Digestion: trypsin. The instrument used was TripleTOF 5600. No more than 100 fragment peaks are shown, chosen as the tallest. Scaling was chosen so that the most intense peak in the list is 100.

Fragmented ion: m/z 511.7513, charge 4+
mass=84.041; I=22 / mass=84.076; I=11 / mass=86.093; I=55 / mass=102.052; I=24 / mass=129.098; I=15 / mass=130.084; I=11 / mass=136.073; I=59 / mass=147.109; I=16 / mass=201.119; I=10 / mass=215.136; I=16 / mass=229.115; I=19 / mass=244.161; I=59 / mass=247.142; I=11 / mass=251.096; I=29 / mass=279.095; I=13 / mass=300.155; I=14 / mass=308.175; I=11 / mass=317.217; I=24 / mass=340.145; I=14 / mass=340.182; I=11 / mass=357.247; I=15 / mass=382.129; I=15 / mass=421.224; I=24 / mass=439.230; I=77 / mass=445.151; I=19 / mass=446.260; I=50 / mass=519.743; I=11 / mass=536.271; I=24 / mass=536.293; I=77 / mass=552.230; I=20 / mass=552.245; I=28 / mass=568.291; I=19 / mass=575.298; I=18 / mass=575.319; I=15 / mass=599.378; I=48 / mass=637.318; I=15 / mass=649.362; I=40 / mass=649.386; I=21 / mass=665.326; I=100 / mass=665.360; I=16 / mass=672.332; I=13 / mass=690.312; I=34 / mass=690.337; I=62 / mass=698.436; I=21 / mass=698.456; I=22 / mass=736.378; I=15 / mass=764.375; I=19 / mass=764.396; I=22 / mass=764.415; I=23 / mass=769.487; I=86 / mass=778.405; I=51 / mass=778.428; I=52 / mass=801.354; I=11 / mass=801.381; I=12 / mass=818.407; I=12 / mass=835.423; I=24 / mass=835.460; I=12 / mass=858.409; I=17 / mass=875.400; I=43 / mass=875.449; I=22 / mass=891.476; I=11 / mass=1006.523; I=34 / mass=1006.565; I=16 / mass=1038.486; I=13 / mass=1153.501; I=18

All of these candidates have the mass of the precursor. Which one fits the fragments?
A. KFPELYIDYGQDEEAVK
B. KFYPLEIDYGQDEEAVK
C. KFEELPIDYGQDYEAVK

B, that is, KFYPLEIDYGQDEEAVK.

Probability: 99%
Ions assigned: y1-NH3 = 130.084, imm(Y) = 136.073, int(EAV) = 300.155, y3 = 317.217, b3-H2O = 421.224, b3 = 439.230, y4 = 446.260, y9²⁺ = 519.743, b4 = 536.293, y5 = 575.298, b5 = 649.362, y6-H2O = 672.332, y6 = 690.337, b6 = 778.405, y7-NH3 = 801.354, y8 = 875.400, b8 = 1006.523, y9 = 1038.486, y10 = 1153.501